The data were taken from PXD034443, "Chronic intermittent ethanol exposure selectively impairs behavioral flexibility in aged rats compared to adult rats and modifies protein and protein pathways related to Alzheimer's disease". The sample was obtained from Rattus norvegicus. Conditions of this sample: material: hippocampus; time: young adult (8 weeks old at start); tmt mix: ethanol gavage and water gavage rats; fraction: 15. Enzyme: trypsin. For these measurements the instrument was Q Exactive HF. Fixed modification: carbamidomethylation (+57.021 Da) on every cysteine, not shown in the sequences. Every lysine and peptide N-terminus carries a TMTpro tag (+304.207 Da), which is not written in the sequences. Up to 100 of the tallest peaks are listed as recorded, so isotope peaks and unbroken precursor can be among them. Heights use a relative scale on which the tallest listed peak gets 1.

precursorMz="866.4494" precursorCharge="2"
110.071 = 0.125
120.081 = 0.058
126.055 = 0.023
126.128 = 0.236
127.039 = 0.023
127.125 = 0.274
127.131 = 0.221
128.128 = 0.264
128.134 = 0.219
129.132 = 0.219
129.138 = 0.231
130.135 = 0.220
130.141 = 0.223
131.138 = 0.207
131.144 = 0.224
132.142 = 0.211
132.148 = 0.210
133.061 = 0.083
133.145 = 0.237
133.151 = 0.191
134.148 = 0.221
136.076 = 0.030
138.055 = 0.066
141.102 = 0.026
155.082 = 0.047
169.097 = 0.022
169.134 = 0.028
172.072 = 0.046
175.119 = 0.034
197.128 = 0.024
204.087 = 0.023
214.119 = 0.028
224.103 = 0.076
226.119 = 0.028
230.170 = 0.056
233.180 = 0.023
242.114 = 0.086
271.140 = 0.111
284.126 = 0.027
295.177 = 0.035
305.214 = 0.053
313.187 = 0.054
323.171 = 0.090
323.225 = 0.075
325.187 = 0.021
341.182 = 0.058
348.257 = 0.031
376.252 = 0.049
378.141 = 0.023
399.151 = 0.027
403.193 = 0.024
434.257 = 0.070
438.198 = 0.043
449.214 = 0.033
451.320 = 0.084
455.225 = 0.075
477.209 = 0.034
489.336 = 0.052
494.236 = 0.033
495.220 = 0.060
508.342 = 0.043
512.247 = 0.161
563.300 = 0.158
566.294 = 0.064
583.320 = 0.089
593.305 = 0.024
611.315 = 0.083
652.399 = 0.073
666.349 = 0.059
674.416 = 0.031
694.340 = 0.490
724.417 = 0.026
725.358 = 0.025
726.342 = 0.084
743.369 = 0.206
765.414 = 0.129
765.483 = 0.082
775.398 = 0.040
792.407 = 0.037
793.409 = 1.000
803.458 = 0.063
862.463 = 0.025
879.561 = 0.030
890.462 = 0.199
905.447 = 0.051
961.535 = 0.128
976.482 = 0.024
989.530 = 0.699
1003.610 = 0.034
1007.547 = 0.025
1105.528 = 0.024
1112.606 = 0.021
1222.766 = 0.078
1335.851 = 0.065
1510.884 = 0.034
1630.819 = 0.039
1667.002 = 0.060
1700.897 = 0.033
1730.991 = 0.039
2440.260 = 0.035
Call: EEMVPVPGSVNGVN
How sure: 99%
Other possibilities: none
Mods: only the fixed ones; Calculated mass: 1730.8834 Da; Mass error: +0.5 ppm; Share of listed intensity explained: 75%; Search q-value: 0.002; Taxon: Rattus norvegicus; Cleavage: one end was not made by the enzyme
Peak labels:
ion	m/z
reporter	126.128
reporter	127.125
reporter	127.131
reporter	128.128
reporter	128.134
reporter	129.132
reporter	129.138
reporter	130.135
reporter	130.141
reporter	131.138
reporter	131.144
reporter	132.142
reporter	132.148
reporter	133.145
reporter	133.151
reporter	134.148
internal-PG	155.082
internal-VP-CO	169.134
internal-NG	172.072
internal-VP	197.128
y2-H2O	214.119
internal-PGS-H2O	224.103
internal-PGS	242.114
y3-H2O	271.140
whole tag	305.214
internal-VPGS	341.182
y4	403.193
b1	434.257
internal-PGSVN	455.225
internal-PGSVNG	512.247
b2	563.300
a3	666.349
b3	694.340
y8-H2O	725.358
y8-NH3	726.342
y8	743.369
a4	765.414
b4-H2O	775.398
b4	793.409
a5	862.463
b5	890.462
a6	961.535
b6	989.530